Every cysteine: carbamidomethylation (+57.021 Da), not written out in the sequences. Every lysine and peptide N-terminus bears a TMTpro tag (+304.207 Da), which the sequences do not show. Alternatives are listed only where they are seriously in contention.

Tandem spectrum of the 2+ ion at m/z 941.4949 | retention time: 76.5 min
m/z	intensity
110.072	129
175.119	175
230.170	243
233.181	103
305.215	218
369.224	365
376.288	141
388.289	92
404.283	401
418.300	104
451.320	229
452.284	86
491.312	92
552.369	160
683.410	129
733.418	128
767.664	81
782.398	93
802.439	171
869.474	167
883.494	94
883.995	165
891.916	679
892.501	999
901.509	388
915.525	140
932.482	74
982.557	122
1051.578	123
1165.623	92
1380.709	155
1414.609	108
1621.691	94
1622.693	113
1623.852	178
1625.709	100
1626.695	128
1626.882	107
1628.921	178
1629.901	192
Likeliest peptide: VSQNS[+79.9663]LGEMTK (90%)
PTMs: phosphorylation on S5; Explained intensity: 47%; Precursor neutral mass: 1880.975 Da; Order not fixed by the main ion series: Q3-N4, G7-E8
Peak labels: 305.215: intact tag | 376.288: a(1)+ | 404.283: b(1)+ | 451.320: y(1)+ | 491.312: b(2)+ | 552.369: y(2)+ | 683.410: y(3)+ | 733.418: b(4)+ | 802.439: b(5)-H3PO4+ | 869.474: y(5)+ | 892.501: parent-H3PO4++ | 915.525: b(6)-H3PO4+ | 932.482: parent-H2O++ | 982.557: y(6)+ | 1051.578: y(7)-H3PO4+ | 1165.623: y(8)-H3PO4+ | 1380.709: y(10)-H3PO4+

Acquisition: In terms of species, the sample is from Mus musculus. Cleaved with trypsin. Instrument = Orbitrap Fusion; fragmentation = HCD.